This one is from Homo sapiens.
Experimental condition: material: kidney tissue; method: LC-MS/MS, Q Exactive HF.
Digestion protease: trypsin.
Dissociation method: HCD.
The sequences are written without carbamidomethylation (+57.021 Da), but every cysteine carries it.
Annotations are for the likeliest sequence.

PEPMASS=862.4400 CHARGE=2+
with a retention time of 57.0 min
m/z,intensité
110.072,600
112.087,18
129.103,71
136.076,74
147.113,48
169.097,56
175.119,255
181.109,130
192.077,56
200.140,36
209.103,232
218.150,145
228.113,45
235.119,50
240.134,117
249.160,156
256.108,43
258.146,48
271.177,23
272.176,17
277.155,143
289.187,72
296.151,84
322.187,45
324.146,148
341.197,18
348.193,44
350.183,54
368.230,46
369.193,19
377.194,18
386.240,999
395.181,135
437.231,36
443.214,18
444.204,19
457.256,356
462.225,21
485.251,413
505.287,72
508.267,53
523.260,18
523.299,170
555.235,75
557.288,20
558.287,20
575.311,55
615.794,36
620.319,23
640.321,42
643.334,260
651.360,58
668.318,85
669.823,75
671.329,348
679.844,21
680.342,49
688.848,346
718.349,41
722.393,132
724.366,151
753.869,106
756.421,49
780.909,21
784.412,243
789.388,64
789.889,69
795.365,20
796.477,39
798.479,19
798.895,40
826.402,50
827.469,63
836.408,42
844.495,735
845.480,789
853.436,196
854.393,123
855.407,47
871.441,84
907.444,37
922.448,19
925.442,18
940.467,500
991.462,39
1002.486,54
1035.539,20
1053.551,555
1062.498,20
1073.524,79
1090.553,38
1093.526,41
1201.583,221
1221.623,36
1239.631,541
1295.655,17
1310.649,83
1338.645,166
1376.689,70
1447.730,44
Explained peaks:
y1 +K: 147.113
y2 +A: 218.150
y3 +A: 289.187
y4 +P: 386.240
y5 +H: 523.299
y6 +Q: 651.360
y7 +A: 722.393
y8 +M: 853.436
y9 +S: 940.467
y10 +L: 1053.551
y11 +W: 1239.631
y11^2: 620.319
y12 +H: 1376.689
y12^2: 688.848
y13 +A: 1447.730
y13^2: 724.366
y14^2 +L: 780.909
b2 +YL: 277.155
b3 +A: 348.193
b4 +H: 485.251
b5 +W: 671.329
b6 +L: 784.412
b7 +S: 871.441
b8 +M: 1002.486
b9 +A: 1073.524
b10 +Q: 1201.583
b11 +H: 1338.645
b11^2: 669.823
b12^2 +P: 718.349
b13^2 +A: 753.869
b14^2 +A: 789.388
y1-H2O: 129.103
y2-H2O: 200.140
y3-H2O: 271.177
y4-H2O: 368.230
y8-NH3: 836.408
y9-H2O: 922.448
y9-NH3^2: 462.225
y10-H2O: 1035.539
y11-H2O: 1221.623
y12-H2O^2: 679.844
y12-NH3^2: 680.342
a2: 249.160
a4: 457.256
a5: 643.334
a6: 756.421
a11: 1310.649
PA internal: 169.097
AH-CO internal: 181.109
AH internal: 209.103
HP internal: 235.119
PAA internal: 240.134
HW-CO internal: 296.151
LAH internal: 322.187
HW internal: 324.146
HPAA internal: 377.194
AHW internal: 395.181
HWL internal: 437.231
LAHW internal: 508.267
H immonium: 110.072
Y immonium: 136.076
b14^2 iso1: 789.889
Top candidate: YLAHWLSMAQHPAAK
Confidence: firm
Runners-up: none
PTMs: none; Precursor mass error: -0.6 ppm; Protein match: Phosphoenolpyruvate carboxykinase, cytosolic [GTP] (PCK1, P35558); Residues: 493-507; Neutral mass: 1722.865 Da